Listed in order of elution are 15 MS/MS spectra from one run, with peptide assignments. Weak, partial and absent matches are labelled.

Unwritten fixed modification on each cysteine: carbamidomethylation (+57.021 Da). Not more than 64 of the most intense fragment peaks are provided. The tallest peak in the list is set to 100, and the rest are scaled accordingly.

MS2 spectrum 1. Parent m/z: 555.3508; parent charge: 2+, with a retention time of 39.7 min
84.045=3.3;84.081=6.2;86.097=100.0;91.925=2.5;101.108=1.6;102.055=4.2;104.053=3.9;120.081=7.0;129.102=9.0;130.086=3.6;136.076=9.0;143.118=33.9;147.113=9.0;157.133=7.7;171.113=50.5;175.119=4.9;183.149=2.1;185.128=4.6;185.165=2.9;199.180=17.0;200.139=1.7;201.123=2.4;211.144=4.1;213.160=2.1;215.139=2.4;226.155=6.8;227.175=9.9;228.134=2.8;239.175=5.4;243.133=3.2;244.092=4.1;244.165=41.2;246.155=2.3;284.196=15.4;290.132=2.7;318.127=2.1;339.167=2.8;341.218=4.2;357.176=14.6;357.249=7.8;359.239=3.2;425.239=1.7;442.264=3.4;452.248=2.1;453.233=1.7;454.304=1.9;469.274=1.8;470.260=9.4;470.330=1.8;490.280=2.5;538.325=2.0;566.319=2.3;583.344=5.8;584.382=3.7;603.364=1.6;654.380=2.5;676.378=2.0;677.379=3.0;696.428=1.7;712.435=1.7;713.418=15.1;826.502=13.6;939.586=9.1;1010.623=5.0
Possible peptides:
* VALLQ[+0.9840]NLLPK - fairly high
* VALLQN[+0.9840]LLPK - very low
Annotation for the first candidate:
imm(K-NH3): 84.081
imm(L/I): 86.097
imm(K): 101.108
y1-H2O: 129.102
y1-NH3: 130.086
a2: 143.118
y1: 147.113
internal AL-CO: 157.133
b2: 171.113
internal LP-CO: 183.149
internal AL: 185.128
internal LL-CO: 199.180
internal NL-CO: 200.139
internal LP: 211.144
internal LQ[+0.9840]-CO: 215.139
y2-H2O: 226.155
internal LL: 227.175
internal NL: 228.134
internal LQ[+0.9840]: 243.133
internal Q[+0.9840]N: 244.092
y2: 244.165
b3: 284.196
internal NLL: 341.218
internal LQ[+0.9840]N: 357.176
y3: 357.249
internal LLQ[+0.9840]N: 470.260
y4: 470.330
y5: 584.382
y6: 713.418
y7: 826.502
y8: 939.586
y9: 1010.623

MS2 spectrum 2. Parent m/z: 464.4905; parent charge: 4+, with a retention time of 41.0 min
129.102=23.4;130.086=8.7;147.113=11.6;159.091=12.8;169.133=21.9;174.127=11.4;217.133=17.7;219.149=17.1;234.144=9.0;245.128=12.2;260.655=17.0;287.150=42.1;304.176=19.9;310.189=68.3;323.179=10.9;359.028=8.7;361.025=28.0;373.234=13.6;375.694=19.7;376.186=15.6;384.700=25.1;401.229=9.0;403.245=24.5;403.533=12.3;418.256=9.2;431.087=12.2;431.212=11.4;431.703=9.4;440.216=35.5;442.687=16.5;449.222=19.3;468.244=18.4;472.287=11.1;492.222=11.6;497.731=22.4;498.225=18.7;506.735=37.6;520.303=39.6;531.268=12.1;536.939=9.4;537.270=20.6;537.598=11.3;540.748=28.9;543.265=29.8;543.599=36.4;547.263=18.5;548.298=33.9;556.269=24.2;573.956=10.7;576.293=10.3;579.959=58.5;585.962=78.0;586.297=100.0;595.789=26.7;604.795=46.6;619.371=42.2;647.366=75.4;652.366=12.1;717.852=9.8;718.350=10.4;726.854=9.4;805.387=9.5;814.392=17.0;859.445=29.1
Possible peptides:
* VFRPFPVDELAQALSK, carrying a calcium ion in place of two protons (+37.947 Da) at an undetermined site - fairly high
Annotation:
y1-H2O: 129.102
y1-NH3: 130.086
y1: 147.113
a2: 219.149
y2: 234.144
internal FRP: 401.229
b3: 403.245
y8-H2O^2: 440.216
y8^2: 449.222
y9-H2O^2: 497.731
y9-NH3^2: 498.225
y9^2: 506.735
y14^3: 536.939
y10-H2O^2: 547.263
internal FRPF: 548.298
y10^2: 556.269
y15^3: 585.962
y15^3 isotope: 586.297
y11-H2O^2: 595.789
y11^2: 604.795
a5: 619.371
b5: 647.366
y13-H2O^2: 717.852
y13-H2O^2 isotope: 718.350
y13^2: 726.854

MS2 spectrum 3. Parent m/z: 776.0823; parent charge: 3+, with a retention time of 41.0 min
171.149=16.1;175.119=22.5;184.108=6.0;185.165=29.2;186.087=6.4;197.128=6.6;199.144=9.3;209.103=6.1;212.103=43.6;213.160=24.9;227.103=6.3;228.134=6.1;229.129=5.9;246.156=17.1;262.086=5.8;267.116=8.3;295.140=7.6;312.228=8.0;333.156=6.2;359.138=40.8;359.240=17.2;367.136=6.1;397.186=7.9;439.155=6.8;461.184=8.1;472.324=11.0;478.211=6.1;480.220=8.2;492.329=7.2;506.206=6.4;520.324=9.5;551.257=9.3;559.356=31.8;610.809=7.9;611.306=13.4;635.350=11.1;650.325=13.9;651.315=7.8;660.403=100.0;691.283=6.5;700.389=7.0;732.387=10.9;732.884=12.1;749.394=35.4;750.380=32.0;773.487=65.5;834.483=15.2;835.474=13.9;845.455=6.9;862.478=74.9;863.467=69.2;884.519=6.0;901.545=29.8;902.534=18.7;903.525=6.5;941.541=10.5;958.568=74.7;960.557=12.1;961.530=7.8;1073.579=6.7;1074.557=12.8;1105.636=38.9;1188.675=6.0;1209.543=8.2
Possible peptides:
* VIVAHDNIPNM[+15.9949]FGQITSLIAR as its M+1 isotope - low
* VIVAHDNIPN[+0.9840]M[+15.9949]FGQITSLIAR - very low
* VIVAHDN[+0.9840]IPNM[+15.9949]FGQITSLIAR - very low
Annotation for the first candidate:
y1: 175.119
internal PN-CO: 184.108
a2: 185.165
internal GQ: 186.087
internal AH: 209.103
internal PN: 212.103
b2: 213.160
internal NI: 228.134
y2-NH3: 229.129
y2: 246.156
internal NM[+15.9949]: 262.086
b3: 312.228
internal FGQ: 333.156
internal PNM[+15.9949]: 359.138
y3: 359.240
internal HDN: 367.136
y4: 472.324
internal HDNI: 480.220
a5: 492.329
internal PNM[+15.9949]F: 506.206
b5: 520.324
y5: 559.356
b11^2: 610.809
b11^2 isotope: 611.306
b6: 635.350
y6: 660.403
internal PNM[+15.9949]FGQ: 691.283
y13-CH4SO^2: 700.389
y13^2: 732.387
y13^2 isotope: 732.884
b7: 749.394
y7: 773.487
a8: 834.483
b8-NH3: 845.455
b8: 862.478
y8-NH3: 884.519
y8: 901.545
y9-NH3: 941.541
y9: 958.568
b10: 1073.579
y10: 1105.636
y11-CH4SO: 1188.675

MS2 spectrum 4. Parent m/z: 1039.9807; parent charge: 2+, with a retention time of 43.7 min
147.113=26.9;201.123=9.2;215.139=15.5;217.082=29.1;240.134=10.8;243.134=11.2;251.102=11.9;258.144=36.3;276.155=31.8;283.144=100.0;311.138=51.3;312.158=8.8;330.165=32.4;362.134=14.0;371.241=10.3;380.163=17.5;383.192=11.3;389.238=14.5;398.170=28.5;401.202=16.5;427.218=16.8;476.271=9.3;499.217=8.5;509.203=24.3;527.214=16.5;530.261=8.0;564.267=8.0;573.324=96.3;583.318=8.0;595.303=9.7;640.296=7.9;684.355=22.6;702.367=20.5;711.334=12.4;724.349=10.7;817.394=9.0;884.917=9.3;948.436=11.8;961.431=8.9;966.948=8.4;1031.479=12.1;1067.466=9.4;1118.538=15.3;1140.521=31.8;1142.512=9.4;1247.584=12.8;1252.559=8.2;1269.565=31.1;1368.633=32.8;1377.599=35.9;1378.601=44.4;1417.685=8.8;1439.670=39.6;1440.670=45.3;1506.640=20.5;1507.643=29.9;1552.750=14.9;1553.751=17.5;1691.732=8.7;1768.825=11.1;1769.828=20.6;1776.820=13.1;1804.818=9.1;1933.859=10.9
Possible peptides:
* FYSELAVEGLMDEPSLEK with a sodium ion in place of a proton (+21.982 Da); the site is not settled - fairly high
Annotation:
y1: 147.113
internal SL: 201.123
internal EL-CO: 215.139
internal SE: 217.082
internal EL: 243.134
internal YS: 251.102
y2-H2O: 258.144
y2: 276.155
a2: 283.144
b2: 311.138
internal SEL: 330.165
b3-H2O: 380.163
y3: 389.238
b3: 398.170
internal SELA: 401.202
internal EPSL: 427.218
y4: 476.271
a4: 499.217
b4-H2O: 509.203
b4: 527.214
y5: 573.324
b5: 640.296
y6-H2O: 684.355
y6: 702.367
b6: 711.334
y7: 817.394
y16^2: 884.917
y8: 948.436
b8: 961.431
y10: 1118.538
y11: 1269.565
y12: 1368.633
b12: 1377.599
b12 isotope: 1378.601
y13: 1439.670
y13 isotope: 1440.670
b13: 1506.640
b13 isotope: 1507.643
y14: 1552.750
y14 isotope: 1553.751
y16: 1768.825
y16 isotope: 1769.828

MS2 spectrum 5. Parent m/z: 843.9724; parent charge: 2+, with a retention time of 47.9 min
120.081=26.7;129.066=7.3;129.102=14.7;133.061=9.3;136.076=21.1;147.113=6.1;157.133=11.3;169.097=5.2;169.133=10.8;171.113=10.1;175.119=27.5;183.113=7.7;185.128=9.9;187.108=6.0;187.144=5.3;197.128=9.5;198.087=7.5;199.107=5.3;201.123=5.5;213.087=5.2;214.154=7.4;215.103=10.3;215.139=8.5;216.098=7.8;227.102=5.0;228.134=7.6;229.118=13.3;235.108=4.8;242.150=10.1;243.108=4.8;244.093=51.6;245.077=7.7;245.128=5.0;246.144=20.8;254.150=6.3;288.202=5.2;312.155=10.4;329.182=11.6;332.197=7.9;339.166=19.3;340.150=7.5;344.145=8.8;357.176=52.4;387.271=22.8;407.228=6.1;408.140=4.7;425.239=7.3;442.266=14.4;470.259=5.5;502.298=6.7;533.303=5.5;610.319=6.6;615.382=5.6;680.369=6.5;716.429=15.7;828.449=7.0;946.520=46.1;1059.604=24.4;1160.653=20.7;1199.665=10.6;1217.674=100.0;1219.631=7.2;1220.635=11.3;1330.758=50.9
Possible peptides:
* LN[+0.9840]QIGTLTETLDVIR - fairly high
* LNQ[+0.9840]IGTLTETLDVIR - very low
Annotation for the first candidate:
internal IG: 171.113
y1: 175.119
internal DV-CO: 187.108
internal TL-CO: 187.144
internal TL-H2O: 197.128
a2: 201.123
internal QI-CO: 214.154
internal DV: 215.103
internal TL: 215.139
internal N[+0.9840]Q-CO: 216.098
b2: 229.118
internal QI: 242.150
internal N[+0.9840]Q: 244.093
y2: 288.202
a3: 329.182
b3-H2O: 339.166
b3-NH3: 340.150
b3: 357.176
y3: 387.271
a4: 442.266
b4: 470.259
y4: 502.298
b6-H2O: 610.319
y5: 615.382
y6: 716.429
y7-NH3: 828.449
y8: 946.520
y9: 1059.604
y10: 1160.653
y11-H2O: 1199.665
y11: 1217.674
y12: 1330.758

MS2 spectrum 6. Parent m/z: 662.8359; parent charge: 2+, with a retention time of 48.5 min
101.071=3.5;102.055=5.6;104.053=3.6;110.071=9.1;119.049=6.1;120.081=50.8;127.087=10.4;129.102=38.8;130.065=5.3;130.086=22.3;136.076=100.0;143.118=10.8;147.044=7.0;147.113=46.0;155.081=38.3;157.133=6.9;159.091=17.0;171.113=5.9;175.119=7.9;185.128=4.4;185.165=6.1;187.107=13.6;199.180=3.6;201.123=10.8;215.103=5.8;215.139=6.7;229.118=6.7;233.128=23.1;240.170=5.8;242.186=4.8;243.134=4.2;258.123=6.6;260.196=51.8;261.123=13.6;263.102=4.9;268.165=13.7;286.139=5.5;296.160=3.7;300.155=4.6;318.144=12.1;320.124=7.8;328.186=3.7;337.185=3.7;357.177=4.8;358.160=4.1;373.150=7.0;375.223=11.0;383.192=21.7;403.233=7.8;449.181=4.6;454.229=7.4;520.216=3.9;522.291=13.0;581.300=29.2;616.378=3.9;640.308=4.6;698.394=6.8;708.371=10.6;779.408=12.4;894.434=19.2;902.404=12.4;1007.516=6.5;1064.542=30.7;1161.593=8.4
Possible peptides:
* YPGLDAWFN[+0.9840]LK - high
Annotation:
imm(F): 120.081
internal PG-CO: 127.087
y1-H2O: 129.102
y1-NH3: 130.086
imm(Y): 136.076
internal GL-CO: 143.118
y1: 147.113
internal PG: 155.081
imm(W): 159.091
internal GL: 171.113
internal LD-CO: 201.123
internal LD: 229.118
a2: 233.128
y2-H2O: 242.186
internal AW: 258.123
y2: 260.196
b2: 261.123
internal FN[+0.9840]: 263.102
internal PGL: 268.165
internal GLD: 286.139
internal LDA: 300.155
b3: 318.144
internal GLDA: 357.177
internal DAW: 373.150
y3: 375.223
internal PGLD: 383.192
internal WFN[+0.9840]: 449.181
internal PGLDA: 454.229
internal DAWF: 520.216
y4: 522.291
y10^2: 581.300
internal PGLDAW: 640.308
y5: 708.371
y6: 779.408
y7: 894.434
y8: 1007.516
y9: 1064.542
y10: 1161.593

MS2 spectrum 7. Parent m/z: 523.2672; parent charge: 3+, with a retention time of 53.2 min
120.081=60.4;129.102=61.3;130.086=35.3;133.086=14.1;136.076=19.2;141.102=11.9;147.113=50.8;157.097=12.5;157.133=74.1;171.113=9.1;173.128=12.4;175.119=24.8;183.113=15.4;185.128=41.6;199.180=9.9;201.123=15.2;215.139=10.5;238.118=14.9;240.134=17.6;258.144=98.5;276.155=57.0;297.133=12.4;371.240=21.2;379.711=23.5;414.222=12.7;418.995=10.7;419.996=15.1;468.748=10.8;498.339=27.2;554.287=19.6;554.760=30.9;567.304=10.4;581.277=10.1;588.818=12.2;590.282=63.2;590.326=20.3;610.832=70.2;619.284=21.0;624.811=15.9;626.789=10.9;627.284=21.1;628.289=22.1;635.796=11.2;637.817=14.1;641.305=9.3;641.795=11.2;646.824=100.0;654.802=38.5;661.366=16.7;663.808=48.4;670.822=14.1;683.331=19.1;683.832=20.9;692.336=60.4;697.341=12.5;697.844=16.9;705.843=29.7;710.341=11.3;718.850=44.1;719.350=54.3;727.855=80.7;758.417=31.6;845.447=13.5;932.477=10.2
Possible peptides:
* LAIQEVISALTDEK + a calcium ion in place of two protons (+37.947 Da) (site open) - low
Annotation:
y1-H2O: 129.102
y1-NH3: 130.086
y1: 147.113
a2: 157.133
b2: 185.128
y2-H2O: 258.144
y2: 276.155
y11-H2O^2: 626.789
y11-NH3^2: 627.284
y11^2: 635.796
y12-H2O^2: 683.331
y12-H2O^2 isotope: 683.832
y13-H2O^2: 718.850
y13-H2O^2 isotope: 719.350
y13^2: 727.855

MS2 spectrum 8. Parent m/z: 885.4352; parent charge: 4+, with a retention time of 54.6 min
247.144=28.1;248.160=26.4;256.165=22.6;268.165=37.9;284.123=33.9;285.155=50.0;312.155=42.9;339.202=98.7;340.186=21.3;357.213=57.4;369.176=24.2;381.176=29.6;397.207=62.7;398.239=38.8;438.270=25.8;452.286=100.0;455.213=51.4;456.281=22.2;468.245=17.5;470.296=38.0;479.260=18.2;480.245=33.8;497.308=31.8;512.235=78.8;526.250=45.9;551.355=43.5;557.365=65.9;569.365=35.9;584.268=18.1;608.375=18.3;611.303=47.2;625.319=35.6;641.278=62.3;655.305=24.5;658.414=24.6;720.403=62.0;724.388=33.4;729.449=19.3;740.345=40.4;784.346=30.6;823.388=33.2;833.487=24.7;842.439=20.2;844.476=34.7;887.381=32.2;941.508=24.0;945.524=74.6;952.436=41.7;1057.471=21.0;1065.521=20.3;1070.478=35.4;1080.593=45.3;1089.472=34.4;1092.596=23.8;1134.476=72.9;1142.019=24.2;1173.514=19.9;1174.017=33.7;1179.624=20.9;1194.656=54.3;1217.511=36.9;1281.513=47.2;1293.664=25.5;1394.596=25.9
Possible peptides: none found

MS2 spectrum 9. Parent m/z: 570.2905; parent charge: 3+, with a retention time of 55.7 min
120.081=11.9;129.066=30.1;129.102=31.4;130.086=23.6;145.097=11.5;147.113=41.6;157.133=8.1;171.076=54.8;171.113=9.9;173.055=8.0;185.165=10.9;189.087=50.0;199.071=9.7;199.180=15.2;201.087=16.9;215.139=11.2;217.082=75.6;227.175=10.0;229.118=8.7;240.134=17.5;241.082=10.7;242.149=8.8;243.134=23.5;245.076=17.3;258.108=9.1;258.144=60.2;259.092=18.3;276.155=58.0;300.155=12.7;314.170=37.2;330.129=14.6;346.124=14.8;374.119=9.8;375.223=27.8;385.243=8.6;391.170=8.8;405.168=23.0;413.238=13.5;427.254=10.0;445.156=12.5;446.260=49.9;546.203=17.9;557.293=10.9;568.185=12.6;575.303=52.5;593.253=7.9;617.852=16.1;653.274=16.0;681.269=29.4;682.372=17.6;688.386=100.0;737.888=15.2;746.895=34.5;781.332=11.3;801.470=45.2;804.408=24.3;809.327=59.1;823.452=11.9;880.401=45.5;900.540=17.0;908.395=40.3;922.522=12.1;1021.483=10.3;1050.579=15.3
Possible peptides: none found

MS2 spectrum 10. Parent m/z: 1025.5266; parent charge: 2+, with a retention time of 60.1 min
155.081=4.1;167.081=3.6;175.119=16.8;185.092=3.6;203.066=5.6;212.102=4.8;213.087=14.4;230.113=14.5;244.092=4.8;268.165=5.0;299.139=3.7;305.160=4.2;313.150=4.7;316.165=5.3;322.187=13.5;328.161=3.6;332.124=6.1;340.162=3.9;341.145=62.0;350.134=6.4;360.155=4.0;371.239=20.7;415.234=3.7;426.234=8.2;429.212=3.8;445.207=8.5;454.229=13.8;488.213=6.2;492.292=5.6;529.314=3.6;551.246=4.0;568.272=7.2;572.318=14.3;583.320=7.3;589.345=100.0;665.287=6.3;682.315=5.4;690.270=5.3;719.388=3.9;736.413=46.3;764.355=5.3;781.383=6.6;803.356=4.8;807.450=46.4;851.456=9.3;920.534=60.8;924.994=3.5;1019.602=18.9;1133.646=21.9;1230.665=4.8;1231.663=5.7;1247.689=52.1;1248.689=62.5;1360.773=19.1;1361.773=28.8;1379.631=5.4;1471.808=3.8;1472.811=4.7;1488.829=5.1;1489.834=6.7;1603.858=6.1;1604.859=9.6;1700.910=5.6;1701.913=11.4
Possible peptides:
* SDFPN[+0.9840]QINNVLAFPGIFR - medium
* SDFPNQ[+0.9840]INNVLAFPGIFR - very low
Annotation for the first candidate:
internal PG: 155.081
y1: 175.119
internal PN[+0.9840]-CO: 185.092
b2: 203.066
internal PN[+0.9840]: 213.087
internal N[+0.9840]Q: 244.092
internal PGI: 268.165
y2-NH3: 305.160
internal AFP: 316.165
y2: 322.187
internal NNV: 328.161
b3-H2O: 332.124
internal PN[+0.9840]Q: 341.145
b3: 350.134
internal DFP: 360.155
internal FPGI: 415.234
internal PN[+0.9840]QI: 454.229
internal FPN[+0.9840]Q: 488.213
y4: 492.292
internal PN[+0.9840]QIN: 568.272
y5-NH3: 572.318
y5: 589.345
internal PN[+0.9840]QINN: 682.315
b6: 690.270
y6-NH3: 719.388
y6: 736.413
b7: 803.356
y7: 807.450
y8: 920.534
y9: 1019.602
y10: 1133.646
y11-NH3: 1230.665
y11-NH3 isotope: 1231.663
y11: 1247.689
y11 isotope: 1248.689
y12: 1360.773
y12 isotope: 1361.773
y13-NH3: 1471.808
y13-NH3 isotope: 1472.811
y13: 1488.829
y13 isotope: 1489.834
y14: 1603.858
y14 isotope: 1604.859
y15: 1700.910

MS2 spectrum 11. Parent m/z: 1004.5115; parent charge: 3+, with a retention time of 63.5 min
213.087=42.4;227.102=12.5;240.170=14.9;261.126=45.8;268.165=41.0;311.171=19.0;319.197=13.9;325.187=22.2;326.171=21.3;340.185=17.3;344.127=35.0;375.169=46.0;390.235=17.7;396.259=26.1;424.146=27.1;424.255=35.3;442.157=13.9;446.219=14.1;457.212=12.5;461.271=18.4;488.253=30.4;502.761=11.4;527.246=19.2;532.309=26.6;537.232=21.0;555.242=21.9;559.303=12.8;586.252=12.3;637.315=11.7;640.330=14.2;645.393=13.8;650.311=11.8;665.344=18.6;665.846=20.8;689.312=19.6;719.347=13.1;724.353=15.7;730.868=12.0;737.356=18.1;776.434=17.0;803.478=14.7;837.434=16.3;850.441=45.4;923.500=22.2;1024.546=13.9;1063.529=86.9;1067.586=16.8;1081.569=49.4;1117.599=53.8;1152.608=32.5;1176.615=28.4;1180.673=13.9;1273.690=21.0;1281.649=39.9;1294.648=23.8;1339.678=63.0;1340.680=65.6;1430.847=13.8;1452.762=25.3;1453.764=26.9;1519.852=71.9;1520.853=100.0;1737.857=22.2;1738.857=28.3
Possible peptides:
* GVPGLPGGTSHSIIPDMIEAGTFMIAAAATK as its M+1 isotope - fairly high
Annotation:
internal PGL: 268.165
b4: 311.171
y3: 319.197
internal GLPG: 325.187
internal IPD: 326.171
internal PDM: 344.127
y4: 390.235
a5: 396.259
b5: 424.255
internal IPDM: 457.212
y5: 461.271
y6: 532.309
internal PDMIE: 586.252
y7: 645.393
y8: 776.434
y9: 923.500
y10: 1024.546
y11: 1081.569
y12: 1152.608
b14: 1273.690
y13: 1281.649
y17: 1737.857
y17 isotope: 1738.857

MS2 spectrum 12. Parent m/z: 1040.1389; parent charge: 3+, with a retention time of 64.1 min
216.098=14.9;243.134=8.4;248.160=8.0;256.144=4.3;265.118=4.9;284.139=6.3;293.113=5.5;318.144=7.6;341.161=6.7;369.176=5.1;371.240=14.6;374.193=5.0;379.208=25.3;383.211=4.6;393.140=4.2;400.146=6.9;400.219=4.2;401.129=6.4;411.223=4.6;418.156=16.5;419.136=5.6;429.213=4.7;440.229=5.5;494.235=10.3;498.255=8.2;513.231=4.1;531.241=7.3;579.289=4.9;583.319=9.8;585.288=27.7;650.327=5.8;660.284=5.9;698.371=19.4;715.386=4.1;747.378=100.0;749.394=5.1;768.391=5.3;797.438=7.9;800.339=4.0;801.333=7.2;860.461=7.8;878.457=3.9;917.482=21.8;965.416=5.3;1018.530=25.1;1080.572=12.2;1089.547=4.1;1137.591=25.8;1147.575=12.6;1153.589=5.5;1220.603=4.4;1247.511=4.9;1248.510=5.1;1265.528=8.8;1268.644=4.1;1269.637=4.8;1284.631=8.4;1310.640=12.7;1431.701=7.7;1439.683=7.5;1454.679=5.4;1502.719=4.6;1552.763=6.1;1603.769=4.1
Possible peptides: no reliable match

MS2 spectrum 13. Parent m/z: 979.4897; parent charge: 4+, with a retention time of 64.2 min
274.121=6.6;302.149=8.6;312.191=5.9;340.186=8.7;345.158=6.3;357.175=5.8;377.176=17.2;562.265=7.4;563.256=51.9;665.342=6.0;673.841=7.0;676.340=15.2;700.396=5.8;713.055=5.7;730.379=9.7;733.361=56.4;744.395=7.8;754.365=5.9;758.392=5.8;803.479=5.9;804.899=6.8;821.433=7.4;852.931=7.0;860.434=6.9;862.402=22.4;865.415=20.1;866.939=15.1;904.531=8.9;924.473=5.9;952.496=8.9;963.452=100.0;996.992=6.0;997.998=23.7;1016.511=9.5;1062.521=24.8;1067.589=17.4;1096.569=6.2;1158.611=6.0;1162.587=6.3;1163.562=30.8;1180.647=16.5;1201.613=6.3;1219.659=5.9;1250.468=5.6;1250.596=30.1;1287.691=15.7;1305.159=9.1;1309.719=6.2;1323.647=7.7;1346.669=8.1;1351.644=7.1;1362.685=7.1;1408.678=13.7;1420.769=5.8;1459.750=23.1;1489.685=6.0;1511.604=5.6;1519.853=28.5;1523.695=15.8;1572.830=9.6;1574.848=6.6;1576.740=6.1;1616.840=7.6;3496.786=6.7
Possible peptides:
* TLPYPGFPTDLHPPTSVLLCLADGTSTVTEGIWDSR as its M+1 isotope - fairly high
Annotation:
internal LC: 274.121
internal PGF: 302.149
b3: 312.191
internal CLA: 345.158
internal LADG: 357.175
y3: 377.176
internal PYPGF: 562.265
y4: 563.256
y5: 676.340
y6: 733.361
b7-H2O: 758.392
y7: 862.402
y8: 963.452
y9: 1062.521
y10: 1163.562
y11: 1250.596
y12: 1351.644
y13: 1408.678
y14: 1523.695

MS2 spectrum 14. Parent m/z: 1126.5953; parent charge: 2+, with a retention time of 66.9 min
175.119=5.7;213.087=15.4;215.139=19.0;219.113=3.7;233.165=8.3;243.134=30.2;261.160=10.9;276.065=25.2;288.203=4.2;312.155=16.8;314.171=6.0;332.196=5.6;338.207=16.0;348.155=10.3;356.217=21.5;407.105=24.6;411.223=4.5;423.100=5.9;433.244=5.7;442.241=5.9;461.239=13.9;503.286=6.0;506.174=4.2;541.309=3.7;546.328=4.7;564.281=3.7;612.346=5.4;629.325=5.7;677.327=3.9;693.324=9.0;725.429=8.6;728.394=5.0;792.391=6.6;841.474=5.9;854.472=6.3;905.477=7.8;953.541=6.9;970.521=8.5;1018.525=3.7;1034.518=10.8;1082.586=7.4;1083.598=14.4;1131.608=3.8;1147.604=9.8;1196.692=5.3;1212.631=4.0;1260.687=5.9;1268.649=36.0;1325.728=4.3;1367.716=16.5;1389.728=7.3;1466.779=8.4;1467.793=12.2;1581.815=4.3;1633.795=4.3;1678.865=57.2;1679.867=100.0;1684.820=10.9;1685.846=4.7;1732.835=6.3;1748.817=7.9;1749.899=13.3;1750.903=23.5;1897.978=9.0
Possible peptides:
* EILFAPDVVGEEVELAVN[-17.0265]GLR - medium
Annotation:
y1: 175.119
a2: 215.139
b2: 243.134
y2: 288.203
internal PDV: 312.155
internal DVV: 314.171
internal LFA: 332.196
b3-H2O: 338.207
b3: 356.217
internal PDVV: 411.223
y4: 442.241
b4: 503.286
y5: 541.309
y6: 612.346
y7: 725.429
y8: 854.472
y9: 953.541
y10: 1082.586
y12: 1268.649
y13: 1367.716
y14: 1466.779
y14 isotope: 1467.793
y15: 1581.815
y16: 1678.865
y16 isotope: 1679.867
y17: 1749.899
y17 isotope: 1750.903

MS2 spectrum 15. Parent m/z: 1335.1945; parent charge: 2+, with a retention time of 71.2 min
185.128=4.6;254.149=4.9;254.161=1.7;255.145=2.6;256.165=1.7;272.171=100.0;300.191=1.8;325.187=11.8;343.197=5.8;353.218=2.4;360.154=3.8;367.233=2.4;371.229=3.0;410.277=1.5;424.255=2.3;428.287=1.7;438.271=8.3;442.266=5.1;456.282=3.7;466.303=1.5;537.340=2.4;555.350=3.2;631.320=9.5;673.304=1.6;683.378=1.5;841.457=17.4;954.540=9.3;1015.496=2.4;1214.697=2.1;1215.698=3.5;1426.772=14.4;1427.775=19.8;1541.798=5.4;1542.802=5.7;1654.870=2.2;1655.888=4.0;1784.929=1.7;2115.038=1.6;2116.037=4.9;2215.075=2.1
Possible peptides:
* AIASLVSDEELN[+0.9840]PDFILPLPFDPR - high
Annotation:
b2: 185.128
y2-H2O: 254.161
y2-NH3: 255.145
b3: 256.165
y2: 272.171
internal SLV: 300.191
b4-H2O: 325.187
b4: 343.197
internal PDF: 360.154
internal ASLV: 371.229
a5: 428.287
b5-H2O: 438.271
b5: 456.282
b6-H2O: 537.340
b6: 555.350
y5: 631.320
internal PDFILP: 683.378
y7: 841.457
y8: 954.540
b10: 1015.496
y10: 1214.697
y12: 1426.772
y12 isotope: 1427.775
y13: 1541.798
y13 isotope: 1542.802
y14: 1654.870
y18: 2115.038

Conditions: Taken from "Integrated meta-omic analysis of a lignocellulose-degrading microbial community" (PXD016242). Digestion of the proteins employed trypsin. The fragmentation method was HCD, and the measurements were made on Q Exactive.